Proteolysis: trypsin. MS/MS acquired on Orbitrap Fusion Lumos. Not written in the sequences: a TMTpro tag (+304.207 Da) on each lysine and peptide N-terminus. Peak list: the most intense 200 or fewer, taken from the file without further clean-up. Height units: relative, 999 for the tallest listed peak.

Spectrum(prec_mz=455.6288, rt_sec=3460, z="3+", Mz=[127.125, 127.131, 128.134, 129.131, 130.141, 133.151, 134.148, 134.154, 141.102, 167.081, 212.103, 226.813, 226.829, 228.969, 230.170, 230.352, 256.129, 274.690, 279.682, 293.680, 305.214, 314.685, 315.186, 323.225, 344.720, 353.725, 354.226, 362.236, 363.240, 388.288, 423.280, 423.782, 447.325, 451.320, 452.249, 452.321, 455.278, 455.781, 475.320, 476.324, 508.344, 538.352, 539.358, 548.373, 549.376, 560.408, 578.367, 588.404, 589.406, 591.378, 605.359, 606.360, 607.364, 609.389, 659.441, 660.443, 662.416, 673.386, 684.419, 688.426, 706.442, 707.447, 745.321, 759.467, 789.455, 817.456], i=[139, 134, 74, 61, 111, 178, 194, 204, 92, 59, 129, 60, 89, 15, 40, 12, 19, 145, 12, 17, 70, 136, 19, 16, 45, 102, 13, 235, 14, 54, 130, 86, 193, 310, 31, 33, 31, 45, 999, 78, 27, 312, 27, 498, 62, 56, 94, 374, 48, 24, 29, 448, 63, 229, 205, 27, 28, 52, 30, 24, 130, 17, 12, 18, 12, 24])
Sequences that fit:
  GLIAPASK	99%
Calculated monoisotopic mass: 1363.8684 Da; Share of listed intensity explained: 64%; Backbone bonds with an ion: 7 of 7; Observed mass: 1363.865 Da; Order taken from the database: none
Assigned peaks: reporter (127.125), reporter (127.131), reporter (128.134), reporter (129.131), reporter (130.141), reporter (133.151), reporter (134.148), reporter (134.154), int PAS (256.129), tag ion (305.214), y(4)-H2O++ (344.720), y(4)++ (353.725), y(4)++ 13C (354.226), b(1) (362.236), b(1) 13C (363.240), a(2) (447.325), y(1) (451.320), y(1) 13C (452.321), b(2) (475.320), b(2) 13C (476.324), y(2) (538.352), y(2) 13C (539.358), a(3) (560.408), b(3) (588.404), b(3) 13C (589.406), y(3)-H2O (591.378), y(3) (609.389), b(4) (659.441), b(4) 13C (660.443), y(4)-H2O (688.426), y(4) (706.442), y(4) 13C (707.447), y(5)-H2O (759.467)